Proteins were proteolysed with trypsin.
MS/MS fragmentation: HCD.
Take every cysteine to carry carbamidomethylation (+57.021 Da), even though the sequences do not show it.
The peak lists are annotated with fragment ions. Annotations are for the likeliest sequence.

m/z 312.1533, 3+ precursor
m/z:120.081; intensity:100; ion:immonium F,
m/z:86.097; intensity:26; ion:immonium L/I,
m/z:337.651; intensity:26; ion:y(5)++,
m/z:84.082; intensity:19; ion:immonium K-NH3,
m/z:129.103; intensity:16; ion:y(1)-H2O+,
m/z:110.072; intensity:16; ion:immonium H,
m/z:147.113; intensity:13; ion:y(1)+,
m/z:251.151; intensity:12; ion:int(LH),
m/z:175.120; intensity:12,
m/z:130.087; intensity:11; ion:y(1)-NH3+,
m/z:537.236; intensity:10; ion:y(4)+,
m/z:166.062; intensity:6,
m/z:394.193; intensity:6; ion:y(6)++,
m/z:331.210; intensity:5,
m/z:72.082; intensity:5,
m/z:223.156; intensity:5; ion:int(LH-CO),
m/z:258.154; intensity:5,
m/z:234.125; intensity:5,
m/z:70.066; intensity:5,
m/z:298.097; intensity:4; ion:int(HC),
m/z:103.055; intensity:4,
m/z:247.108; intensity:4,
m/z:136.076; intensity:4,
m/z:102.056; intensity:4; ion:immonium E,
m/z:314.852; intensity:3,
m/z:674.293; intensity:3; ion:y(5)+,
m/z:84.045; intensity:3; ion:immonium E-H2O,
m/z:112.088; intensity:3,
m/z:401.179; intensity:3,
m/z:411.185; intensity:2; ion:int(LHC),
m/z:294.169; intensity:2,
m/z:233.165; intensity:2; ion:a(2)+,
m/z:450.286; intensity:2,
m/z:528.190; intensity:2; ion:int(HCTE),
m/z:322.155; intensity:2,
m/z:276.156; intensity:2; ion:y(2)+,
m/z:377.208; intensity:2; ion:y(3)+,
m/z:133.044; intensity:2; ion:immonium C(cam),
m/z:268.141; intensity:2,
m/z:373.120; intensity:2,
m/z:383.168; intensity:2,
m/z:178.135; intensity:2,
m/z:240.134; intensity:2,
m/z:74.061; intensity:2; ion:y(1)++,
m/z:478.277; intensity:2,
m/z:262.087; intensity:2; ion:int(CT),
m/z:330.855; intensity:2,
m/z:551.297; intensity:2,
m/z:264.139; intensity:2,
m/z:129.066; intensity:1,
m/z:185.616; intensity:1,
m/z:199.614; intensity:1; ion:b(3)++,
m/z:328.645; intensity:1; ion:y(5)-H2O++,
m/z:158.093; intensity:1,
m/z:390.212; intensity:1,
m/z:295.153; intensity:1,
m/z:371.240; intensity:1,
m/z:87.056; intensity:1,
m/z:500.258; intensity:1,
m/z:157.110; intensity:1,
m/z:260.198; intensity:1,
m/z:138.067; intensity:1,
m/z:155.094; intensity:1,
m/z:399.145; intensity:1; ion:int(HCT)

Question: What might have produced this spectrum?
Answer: FLHCTEK
Confidence: 99%

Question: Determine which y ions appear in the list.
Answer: y1, y2, y3, y4, y5 and y6.

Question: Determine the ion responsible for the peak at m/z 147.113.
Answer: The ion at m/z 147.113 is y(1)+, corresponding to the last residue (K), charge 1+.

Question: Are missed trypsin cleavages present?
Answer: No.

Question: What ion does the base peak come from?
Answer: m/z 120.081 is identified as immonium F, representing the immonium ion of phenylalanine.